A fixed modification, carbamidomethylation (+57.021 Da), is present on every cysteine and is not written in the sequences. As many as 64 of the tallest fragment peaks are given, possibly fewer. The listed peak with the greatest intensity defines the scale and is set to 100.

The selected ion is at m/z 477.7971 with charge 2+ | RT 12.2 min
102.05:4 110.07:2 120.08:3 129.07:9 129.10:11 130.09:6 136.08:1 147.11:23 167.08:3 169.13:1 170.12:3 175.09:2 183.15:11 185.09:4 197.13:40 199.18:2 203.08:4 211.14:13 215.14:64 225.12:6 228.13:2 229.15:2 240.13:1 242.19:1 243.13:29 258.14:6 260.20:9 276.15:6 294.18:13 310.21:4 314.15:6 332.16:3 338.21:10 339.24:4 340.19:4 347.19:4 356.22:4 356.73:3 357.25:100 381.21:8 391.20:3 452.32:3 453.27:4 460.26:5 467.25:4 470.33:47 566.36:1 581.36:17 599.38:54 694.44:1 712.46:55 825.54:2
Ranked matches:
1. EIIELPLK, probability 99%
Calculated monoisotopic mass: 953.5797 Da
Matched intensity: 77%
Neutral mass: 953.580 Da
Assigned peaks: 147.11 = y(1), 260.20 = y(2), 357.25 = y(3), 470.33 = y(4), 599.38 = y(5), 712.46 = y(6), 356.73 = y(6)^2, 825.54 = y(7), 243.13 = b(2), 356.22 = b(3), 129.10 = y(1)-H2O, 130.09 = y(1)-NH3, 242.19 = y(2)-H2O, 452.32 = y(4)-H2O, 581.36 = y(5)-H2O, 225.12 = b(2)-H2O, 338.21 = b(3)-H2O, 467.25 = b(4)-H2O, 102.05 = a(1), 215.14 = a(2), 183.15 = LP-CO internal, 211.14 = LP internal, 340.19 = ELP internal, 453.27 = IELP internal

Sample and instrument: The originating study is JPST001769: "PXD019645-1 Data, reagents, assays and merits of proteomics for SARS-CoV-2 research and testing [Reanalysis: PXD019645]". The protease here was trypsin. Mass spectrometer used: Orbitrap Fusion Lumos.